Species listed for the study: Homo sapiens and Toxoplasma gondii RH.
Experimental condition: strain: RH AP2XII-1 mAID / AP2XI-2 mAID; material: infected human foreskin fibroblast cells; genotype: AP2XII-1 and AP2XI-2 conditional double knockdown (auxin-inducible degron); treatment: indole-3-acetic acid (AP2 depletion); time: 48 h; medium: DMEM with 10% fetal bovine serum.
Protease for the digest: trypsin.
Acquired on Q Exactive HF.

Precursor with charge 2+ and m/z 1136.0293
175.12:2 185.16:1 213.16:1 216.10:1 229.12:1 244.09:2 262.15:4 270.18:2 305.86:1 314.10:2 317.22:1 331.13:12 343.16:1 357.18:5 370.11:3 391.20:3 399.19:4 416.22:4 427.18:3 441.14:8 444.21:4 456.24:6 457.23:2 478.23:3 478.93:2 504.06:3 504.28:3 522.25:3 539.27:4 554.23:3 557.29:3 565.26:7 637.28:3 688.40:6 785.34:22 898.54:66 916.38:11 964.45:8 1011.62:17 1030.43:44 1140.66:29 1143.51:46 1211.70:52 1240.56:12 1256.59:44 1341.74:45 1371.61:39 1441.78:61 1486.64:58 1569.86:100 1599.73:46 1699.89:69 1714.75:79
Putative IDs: {"TNDLLDLDDLLNMGYSSESR": "99%"}
Formula: C94H151N25O38S | Monoisotopic mass: 2270.0373 Da | Intensity explained: 46% | Backbone bonds with an ion: 17 of 19 | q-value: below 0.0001 | Organism: Toxoplasma gondii
Ion assignments:
175.12 2 y1
185.16 1 ?
213.16 1 ?
216.10 1 b2
229.12 1 int(DL)
244.09 2 ?
262.15 4 y2
270.18 2 ?
305.86 1 ?
314.10 2 b3-17
317.22 1 ?
331.13 12 b3
343.16 1 int(NDL)
357.18 5 ?
370.11 3 ?
391.20 3 y3
399.19 4 ?
416.22 4 a4
427.18 3 b4-17
441.14 8 ?
444.21 4 b4
456.24 6 ?
457.23 2 int(DLLD)
478.23 3 y4
478.93 2 ?
504.06 3 ?
504.28 3 ?
522.25 3 ?
539.27 4 ?
554.23 3 ?
557.29 3 b5
565.26 7 y5
637.28 3 ?
688.40 6 ?
785.34 22 y7
898.54 66 ?
916.38 11 y8
964.45 8 ?
1011.62 17 ?
1030.43 44 y9
1140.66 29 ?
1143.51 46 y10
1211.70 52 ?
1240.56 12 ?
1256.59 44 y11
1341.74 45 ?
1371.61 39 y12
1441.78 61 ?
1486.64 58 y13
1569.86 100 ?
1599.73 46 y14
1699.89 69 ?
1714.75 79 y15